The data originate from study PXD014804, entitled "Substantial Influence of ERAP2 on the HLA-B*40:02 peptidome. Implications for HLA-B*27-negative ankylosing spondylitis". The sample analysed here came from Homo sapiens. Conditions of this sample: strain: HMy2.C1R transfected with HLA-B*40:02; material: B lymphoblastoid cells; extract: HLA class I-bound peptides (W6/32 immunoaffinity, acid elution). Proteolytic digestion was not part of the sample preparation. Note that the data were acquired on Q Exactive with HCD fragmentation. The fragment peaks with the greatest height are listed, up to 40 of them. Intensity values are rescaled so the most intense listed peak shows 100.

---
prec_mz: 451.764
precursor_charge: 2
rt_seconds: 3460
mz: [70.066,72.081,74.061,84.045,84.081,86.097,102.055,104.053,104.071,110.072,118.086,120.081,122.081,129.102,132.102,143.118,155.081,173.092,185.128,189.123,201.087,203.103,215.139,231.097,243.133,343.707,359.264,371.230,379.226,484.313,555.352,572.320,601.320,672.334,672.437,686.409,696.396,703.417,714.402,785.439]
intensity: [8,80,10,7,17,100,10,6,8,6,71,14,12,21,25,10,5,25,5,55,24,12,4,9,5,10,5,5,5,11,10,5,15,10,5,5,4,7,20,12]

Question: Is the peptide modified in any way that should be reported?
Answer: No modification to report.

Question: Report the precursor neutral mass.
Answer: From (m/z − 1.00728) × 2 we get 901.513 Da.

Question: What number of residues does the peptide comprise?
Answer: 8 residues long.

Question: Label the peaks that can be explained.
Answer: Imm-V (72.081) | a1 (74.061) | Imm-E-18 (84.045) | Imm-K-17 (84.081) | Imm-L/I (86.097) | Imm-E (102.055) | y1 (118.086) | LA internal (185.128) | y2 (189.123) | a2 (203.103) | EL-28 internal (215.139) | b2 (231.097) | EL internal (243.133) | KEL internal (371.230) | KELL internal (484.313) | b5 (601.320) | a6 (686.409) | b6-18 (696.396) | b6 (714.402) | b7 (785.439)

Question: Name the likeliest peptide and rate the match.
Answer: TEKELLAV
P(correct): 98%

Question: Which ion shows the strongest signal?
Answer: m/z 86.097 is Imm-L/I: the immonium ion of leucine or isoleucine.

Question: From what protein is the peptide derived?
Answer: Flotillin-2 (FLOT2, Q14254), residues 79 to 86.

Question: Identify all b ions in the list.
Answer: b2, b5, b6 and b7.